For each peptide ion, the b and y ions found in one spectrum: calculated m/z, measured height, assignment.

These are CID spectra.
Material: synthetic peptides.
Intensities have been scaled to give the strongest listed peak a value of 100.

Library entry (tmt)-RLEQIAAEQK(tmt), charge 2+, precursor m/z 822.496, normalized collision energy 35
376.276 36 y1
386.271 29 b1
470.793 2 b6^2
499.355 14 b2
504.334 88 y2
506.311 2 b7^2
570.832 5 b8^2
573.322 1 y8^2
628.398 89 b3
629.864 19 y9^2
633.377 30 y3
634.862 11 b9^2
704.414 40 y4
756.457 25 b4
775.451 65 y5
869.541 25 b5
888.535 29 y6
940.578 27 b6
1011.615 28 b7
1016.594 80 y7
1140.657 100 b8
1145.636 20 y8
1258.720 42 y9
1268.716 36 b9

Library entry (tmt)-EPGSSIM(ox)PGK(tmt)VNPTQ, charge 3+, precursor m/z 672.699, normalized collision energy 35
345.177 11 y3
456.266 3 b2
459.220 9 y4
535.314 100 y8^2
558.288 6 y5
600.319 51 b4
608.831 37 y9^2
687.351 3 b5
729.905 14 b10^2
779.439 29 b11^2
780.916 3 y13^2
800.435 14 b6
836.461 94 b12^2
935.511 26 b14^2
947.471 17 b7
1069.620 51 y8

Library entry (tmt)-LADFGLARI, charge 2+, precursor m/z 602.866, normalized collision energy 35
343.254 8 b1
414.291 4 b2
431.743 1 y8^2
472.324 1 y4
529.318 100 b3
537.319 17 b8^2
676.414 92 y6
733.408 10 b5
791.441 3 y7
846.492 10 b6
862.478 11 y8
917.529 7 b7

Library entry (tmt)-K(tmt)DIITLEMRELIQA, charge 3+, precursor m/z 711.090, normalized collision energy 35
294.218 3 b1^2
351.731 84 b2^2
408.273 35 b3^2
464.815 32 b4^2
515.339 16 b5^2
571.881 23 b6^2
573.324 10 y5
587.428 19 b1
602.324 100 y10^2
636.402 48 b7^2
658.866 10 y11^2
729.425 6 y6
779.973 3 b9^2
815.539 3 b3
844.495 19 b10^2
860.466 29 y7
901.036 39 b11^2
928.623 6 b4
957.579 68 b12^2
989.508 32 y8
1021.608 3 b13^2
1102.593 6 y9
1203.640 19 y10
1316.724 6 y11
1429.808 10 y12

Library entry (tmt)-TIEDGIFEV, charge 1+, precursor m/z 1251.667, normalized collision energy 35
444.302 6 b2
573.345 15 b3
688.371 100 b4
745.393 35 b5
858.477 66 b6
1005.545 48 b7
1134.588 87 b8

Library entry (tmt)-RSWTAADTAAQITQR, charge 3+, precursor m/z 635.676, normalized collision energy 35
303.178 3 y2
330.195 2 b3^2
358.706 4 y6^2
380.719 4 b4^2
386.271 2 b1
394.225 3 y7^2
404.225 9 y3
416.237 8 b5^2
444.749 1 y8^2
451.756 13 b6^2
473.303 8 b2
509.269 100 b7^2
517.309 15 y4
537.781 10 y10^2
559.793 19 b8^2
573.299 7 y11^2
595.312 43 b9^2
623.823 15 y12^2
645.368 12 y5
659.383 2 b3
694.860 35 b11^2
716.405 31 y6
716.863 15 y13^2
751.402 13 b12^2
760.430 3 b4
787.442 19 y7
801.925 50 b13^2
831.467 5 b5
865.955 10 b14^2
888.490 51 y8
902.505 3 b6
1003.517 6 y9
1017.531 5 b7
1074.554 3 y10
1118.579 1 b8
1145.591 2 y11
1189.616 1 b9
1260.653 2 b10
1388.712 1 b11

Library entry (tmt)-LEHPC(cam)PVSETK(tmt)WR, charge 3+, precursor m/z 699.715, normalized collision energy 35
343.254 9 b1
410.256 14 y4^2
433.723 18 b5^2
472.297 32 b2
518.293 5 y6^2
531.784 9 b7^2
567.827 5 y7^2
609.356 59 b3
616.353 23 y8^2
639.821 9 b9^2
690.345 27 b10^2
744.895 100 y10^2
813.425 27 y11^2
819.504 9 y4
868.974 18 b11^2
877.946 14 y12^2
962.014 18 b12^2
1035.578 9 y6
1231.700 18 y8
1278.635 5 b9

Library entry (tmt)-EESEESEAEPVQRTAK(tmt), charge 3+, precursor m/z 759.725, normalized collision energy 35
359.213 6 b1
376.276 7 y1
416.764 2 y5^2
447.313 6 y2
488.255 9 b2
514.824 100 y7^2
548.361 12 y3
575.287 4 b3
579.346 1 y8^2
614.864 21 y9^2
679.385 1 y10^2
704.462 12 y4
832.520 2 y5
833.373 17 b5
851.944 4 y13^2
865.408 3 b13^2
895.460 13 y14^2
915.931 2 b14^2
920.405 5 b6
951.450 8 b15^2
959.981 8 y15^2
1028.641 11 y7
1049.447 17 b7
1120.484 9 b8
1157.684 2 y8
1228.721 2 y9
1249.527 31 b9
1357.764 1 y10
1445.648 1 b11

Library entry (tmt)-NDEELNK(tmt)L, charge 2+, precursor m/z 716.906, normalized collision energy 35
344.213 16 b1
459.240 84 b2
489.360 21 y2
545.303 1 y7^2
588.283 34 b3
603.403 38 y3
651.359 100 b7^2
830.409 16 b5
845.529 27 y5
944.452 19 b6
974.572 76 y6
1089.599 18 y7

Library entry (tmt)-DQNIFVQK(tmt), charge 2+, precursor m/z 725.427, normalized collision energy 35
345.197 49 b1
375.739 4 y4^2
376.276 80 y1
473.256 18 b2
489.303 31 y6^2
504.334 77 y2
587.299 52 b3
603.403 59 y3
700.383 74 b4
750.471 100 y4
847.451 58 b5
863.555 32 y5
946.520 68 b6
977.598 31 y6
1074.578 65 b7
1105.657 46 y7

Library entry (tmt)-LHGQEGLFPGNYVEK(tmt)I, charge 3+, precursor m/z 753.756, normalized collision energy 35
269.171 2 b3^2
333.200 2 b4^2
343.254 2 b1
397.722 3 b5^2
426.232 29 b6^2
480.313 3 b2
482.774 44 b7^2
489.360 9 y2
526.303 4 y7^2
537.335 1 b3
556.309 49 b8^2
574.829 100 y8^2
604.835 3 b9^2
618.402 23 y3
633.346 5 b10^2
648.363 29 y9^2
665.393 2 b4
690.367 16 b11^2
704.906 10 y10^2
717.471 23 y4
733.416 1 y11^2
771.899 37 b12^2
794.436 3 b5
797.938 3 y12^2
821.433 29 b13^2
851.457 3 b6
880.534 8 y5
885.954 12 b14^2
890.478 2 y14^2
964.541 17 b7
994.577 5 y6
1051.599 5 y7
1111.610 60 b8
1148.651 53 y8
1295.720 4 y9

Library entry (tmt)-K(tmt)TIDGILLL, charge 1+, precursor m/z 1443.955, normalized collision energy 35
587.428 8 b1
688.476 4 b2
801.560 6 b3
916.587 100 b4
973.608 11 b5
1086.692 30 b6
1199.776 38 b7
1312.860 51 b8

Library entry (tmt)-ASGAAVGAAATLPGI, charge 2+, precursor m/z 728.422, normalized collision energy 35
286.176 57 y3
301.207 4 b1
399.260 9 y4
500.308 10 y5
516.298 4 b4
571.345 18 y6
587.335 6 b5
642.382 10 y7
686.403 10 b6
713.419 16 y8
770.441 4 y9
814.462 7 b8
869.509 12 y10
885.499 6 b9
940.546 4 y11
956.536 9 b10
1011.583 1 y12
1057.584 12 b11
1068.605 3 y13
1155.637 1 y14
1170.668 100 b12

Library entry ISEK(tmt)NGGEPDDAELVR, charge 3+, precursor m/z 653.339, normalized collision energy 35
201.123 1 b2
258.661 1 y4^2
274.187 2 y2
294.179 3 y5^2
330.166 2 b3
344.216 3 b4^2
387.271 6 y3
401.237 3 b5^2
409.206 2 y7^2
429.748 1 b6^2
457.733 61 y8^2
458.258 39 b7^2
516.314 6 y4
522.780 31 b8^2
550.765 6 y10^2
571.306 12 b9^2
579.275 10 y11^2
587.351 16 y5
628.820 24 b10^2
636.297 26 y12^2
686.333 7 b11^2
687.424 8 b4
702.378 12 y6
721.852 3 b12^2
786.373 5 b13^2
801.467 7 b5
814.926 16 y13^2
817.405 8 y7
842.915 5 b14^2
858.488 1 b6
879.447 7 y14^2
892.449 13 b15^2
914.458 100 y8
915.510 55 b7
922.963 4 y15^2
1043.500 7 y9
1044.552 28 b8
1100.522 6 y10
1157.543 4 y11